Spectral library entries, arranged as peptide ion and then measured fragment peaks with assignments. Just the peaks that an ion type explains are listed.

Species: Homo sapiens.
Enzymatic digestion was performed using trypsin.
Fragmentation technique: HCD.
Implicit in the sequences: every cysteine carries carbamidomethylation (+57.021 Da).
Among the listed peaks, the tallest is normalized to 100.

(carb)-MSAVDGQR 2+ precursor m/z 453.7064
147.058	22	a1
175.053	29	b1
175.119	33	y1
244.074	37	b2-H2O
258.144	8	SAV internal
262.085	13	b2
315.112	18	b3-H2O
333.121	8	b3
357.683	17	y7-H2O²⁺
360.198	81	y3
475.225	54	y4
574.291	48	y5
645.331	38	y6
714.350	9	y7-H2O
732.361	100	y7
Probability correct: 99%